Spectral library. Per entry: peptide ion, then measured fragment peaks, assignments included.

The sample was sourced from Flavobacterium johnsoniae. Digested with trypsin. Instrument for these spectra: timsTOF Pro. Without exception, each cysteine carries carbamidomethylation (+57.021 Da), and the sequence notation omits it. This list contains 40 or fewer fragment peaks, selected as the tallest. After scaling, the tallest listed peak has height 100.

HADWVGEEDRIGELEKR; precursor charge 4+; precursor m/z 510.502
241.613:2
303.214:5 [y2]
305.137:2 [b5^2]
324.129:6 [b3]
398.181:2
411.188:2
430.227:2
432.260:5 [y3]
480.219:3
482.211:8
492.203:2 [b4-H2O]
530.220:2 [internal-EEDR]
536.262:2
545.339:6 [y4]
558.810:2
581.285:6 [a5]
587.242:3
609.270:2 [b5]
611.228:6
613.824:3 [y10-H2O^2]
666.294:4 [b6]
674.383:5 [y5]
677.348:2
679.341:2
698.358:2
706.856:7 [y12-H2O^2]
721.859:2
731.404:2 [y6]
756.900:2
1000.586:10 [y8]
1020.008:3
1115.610:10 [y9]
1244.656:31 [y10]
1256.651:2
1339.646:4
1373.706:21 [y11]
1430.722:100 [y12]
1432.724:3
1529.791:8 [y13]
2032.286:2
Reliability: firm

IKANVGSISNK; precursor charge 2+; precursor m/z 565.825
342.132:7
348.188:5 [y3]
385.208:3
390.233:4
460.252:3
470.225:8
479.252:3
498.276:3
519.278:3
549.305:4
556.736:4
583.318:4
598.318:3
605.318:7 [y6]
616.331:51
704.394:6 [y7]
729.415:10
772.408:5
775.396:3
789.394:5
818.434:7 [y8]
830.466:13
864.457:4
888.477:4
889.477:38 [y9]
899.482:4
917.494:100
935.518:3
999.506:3
1006.555:4
1017.575:27 [y10]
1030.577:7
1051.658:5
1077.506:4
1095.558:4
1113.607:5
1117.622:4
1129.496:24
1130.652:70 [precursor]
1134.650:25
Reliability: good

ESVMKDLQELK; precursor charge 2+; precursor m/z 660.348
298.138:4 [b3-H2O]
316.149:2 [b3]
357.205:2
371.226:3 [y3-H2O]
447.186:2 [b4]
486.222:3
517.302:3 [y4]
614.310:2
630.382:5 [y5]
643.848:2
651.844:2 [precursor-NH3^2]
672.303:4 [b6-H2O]
690.308:3 [b6]
727.399:3 [y6-H2O]
729.345:1
745.410:15 [y6]
777.464:2
785.387:1 [b7-H2O]
802.393:2
844.409:2
856.507:3
858.435:2
873.505:18 [y7]
913.439:2 [b8-H2O]
931.428:2
1004.541:17 [y8]
1007.528:3
1042.486:4 [b9-H2O]
1060.481:3 [b9]
1103.608:12 [y9]
1145.584:2 [a10]
1148.548:1
1173.566:3 [b10]
1173.631:4 [y10-NH3]
1190.652:13 [y10]
1274.670:2
1283.646:6
1301.672:32
1303.677:2
1319.684:100 [precursor]
Reliability: firm